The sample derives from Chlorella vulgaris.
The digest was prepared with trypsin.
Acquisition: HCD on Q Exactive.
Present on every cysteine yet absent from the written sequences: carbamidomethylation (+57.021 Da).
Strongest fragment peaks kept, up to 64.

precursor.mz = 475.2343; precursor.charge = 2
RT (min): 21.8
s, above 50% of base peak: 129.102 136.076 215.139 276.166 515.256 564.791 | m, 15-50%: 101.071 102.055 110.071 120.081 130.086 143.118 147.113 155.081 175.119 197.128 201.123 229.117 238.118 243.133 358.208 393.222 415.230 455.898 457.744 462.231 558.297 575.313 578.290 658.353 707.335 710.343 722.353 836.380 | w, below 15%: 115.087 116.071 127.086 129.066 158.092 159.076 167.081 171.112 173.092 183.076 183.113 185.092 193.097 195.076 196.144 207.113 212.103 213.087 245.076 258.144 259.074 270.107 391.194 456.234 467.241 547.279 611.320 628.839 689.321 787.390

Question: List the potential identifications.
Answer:
- LEEYGPNK: 0.99

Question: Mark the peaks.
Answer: {"immonium E": 102.06, "y1-H2O": 129.10, "y1-NH3": 130.09, "immonium Y": 136.08, "y1": 147.11, "a2": 215.14, "b2": 243.13, "y3": 358.21, "y4": 415.23, "y5": 578.29, "b6": 689.32, "y6": 707.34, "y7": 836.38}
Further peaks fit a co-eluting peptide: VEM(+15.99)LADTR/2 at m/z 475.73, with y1 175.12, b2 229.12, y2 276.17, y3 391.19, y4 462.23, y5 575.31, y6 722.35